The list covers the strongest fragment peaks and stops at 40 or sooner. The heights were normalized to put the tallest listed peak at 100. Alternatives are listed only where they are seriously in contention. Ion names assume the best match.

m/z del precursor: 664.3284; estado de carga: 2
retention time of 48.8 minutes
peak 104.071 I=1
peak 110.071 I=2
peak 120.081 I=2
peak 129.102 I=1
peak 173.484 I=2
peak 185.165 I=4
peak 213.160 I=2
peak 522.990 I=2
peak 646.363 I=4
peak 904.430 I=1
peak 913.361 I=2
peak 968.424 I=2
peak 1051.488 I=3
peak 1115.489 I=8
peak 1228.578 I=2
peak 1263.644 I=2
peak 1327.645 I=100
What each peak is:
968.424,y(8)
1115.489,y(9) +F
1228.578,y(10) +L
213.160,b(2) +VL
904.430,y(8)-64
185.165,a(2)
1327.645,p
110.071,H immonium
120.081,F immonium
Peptide call: VLFDTM(ox)QHHLA
Assignment confidence: probable
Modified residues: oxidation on M6
Chemical formula: C59H90N16O17S
Calculated mass: 1326.6391 Da
Matched intensity: 88%
Source protein: Microtubule-associated protein 1B (MAP1B, P46821)
Residues: 1836-1846
Order taken from the database: D4-A11

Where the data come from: The analysed material came from Homo sapiens. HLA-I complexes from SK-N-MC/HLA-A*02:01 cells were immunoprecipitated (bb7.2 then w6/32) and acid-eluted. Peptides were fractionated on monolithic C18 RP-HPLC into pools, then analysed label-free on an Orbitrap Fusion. Recorded for this sample: run type: fraction series; strain: SK-N-MC expressing HLA-A*02:01; material: cells; health: Ewing sarcoma; treatment: untreated; extract: HLA class I peptides (bb7.2 immunoprecipitation); fraction: 2. Which protease was used? None; the peptides were measured undigested. The measurements were made on Orbitrap Fusion.